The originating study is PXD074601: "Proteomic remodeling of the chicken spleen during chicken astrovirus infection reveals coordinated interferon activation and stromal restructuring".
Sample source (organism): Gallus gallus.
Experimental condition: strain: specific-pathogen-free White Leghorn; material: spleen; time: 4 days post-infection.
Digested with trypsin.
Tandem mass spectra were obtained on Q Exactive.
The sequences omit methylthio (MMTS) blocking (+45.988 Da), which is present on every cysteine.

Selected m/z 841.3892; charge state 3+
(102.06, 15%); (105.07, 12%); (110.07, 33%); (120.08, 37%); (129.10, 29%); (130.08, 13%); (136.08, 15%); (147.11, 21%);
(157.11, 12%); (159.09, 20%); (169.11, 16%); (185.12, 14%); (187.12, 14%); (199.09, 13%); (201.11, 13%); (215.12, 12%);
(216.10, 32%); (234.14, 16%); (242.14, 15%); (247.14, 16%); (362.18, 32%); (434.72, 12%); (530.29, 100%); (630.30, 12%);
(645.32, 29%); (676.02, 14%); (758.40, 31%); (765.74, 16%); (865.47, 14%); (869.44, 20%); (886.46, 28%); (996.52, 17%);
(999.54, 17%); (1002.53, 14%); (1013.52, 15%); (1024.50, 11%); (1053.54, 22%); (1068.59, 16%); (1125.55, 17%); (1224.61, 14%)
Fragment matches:
530.29: y5
645.32: y6
758.40: y7
886.46: y8
999.54: y9
630.30: b5
869.44: y8-NH3
1053.54: y10-NH3
102.06: immonium E
159.09: immonium W
Peptide: LSDWQGAIESCSEALQIDPANTK
Confidence: 90%
Competing matches: none found
Precursor error: -0.3 ppm
Intensity explained: 36%
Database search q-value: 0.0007
Protein match: Peptidyl-prolyl cis-trans isomerase D (PPID, E1BXG9)
Protein positions: 286-308
Protein's organism: Gallus gallus
Measured neutral mass: 2521.146 Da